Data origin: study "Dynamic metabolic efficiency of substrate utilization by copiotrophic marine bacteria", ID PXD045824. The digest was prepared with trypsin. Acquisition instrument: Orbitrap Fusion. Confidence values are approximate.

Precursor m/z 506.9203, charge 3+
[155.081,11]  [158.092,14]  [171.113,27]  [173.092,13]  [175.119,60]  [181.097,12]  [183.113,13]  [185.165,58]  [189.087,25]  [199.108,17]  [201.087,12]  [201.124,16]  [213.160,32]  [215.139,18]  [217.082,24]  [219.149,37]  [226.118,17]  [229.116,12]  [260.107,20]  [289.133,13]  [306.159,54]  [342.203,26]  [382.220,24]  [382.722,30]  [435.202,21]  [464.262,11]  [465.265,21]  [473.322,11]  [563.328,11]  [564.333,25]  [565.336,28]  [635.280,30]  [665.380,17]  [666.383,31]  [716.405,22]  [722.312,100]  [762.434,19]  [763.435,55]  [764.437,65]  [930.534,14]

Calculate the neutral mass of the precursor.
M = (m/z − 1.00728) × 3 = 1517.739 Da.

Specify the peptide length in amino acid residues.
Residue count: 14.

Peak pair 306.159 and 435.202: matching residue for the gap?
The separation is 129.043, consistent with glutamate (E) at residue mass 129.043.

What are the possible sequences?
* IVELADGVSEAEMR (0.99)

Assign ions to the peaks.
158.092 y1-NH3, 175.119 y1, 185.165 a2, 213.160 b2, 289.133 y2-NH3, 306.159 y2, 342.203 b3, 435.202 y3, 635.280 y5, 722.312 y6

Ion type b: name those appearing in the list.
b2 and b3.

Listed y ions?
y1, y2, y3, y5 and y6.

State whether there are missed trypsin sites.
Zero.

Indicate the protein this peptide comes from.
3-oxoadipate CoA-succinyl transferase, beta subunit (dxnH, Q5LNX0, Ruegeria pomeroyi), residues 186 to 199.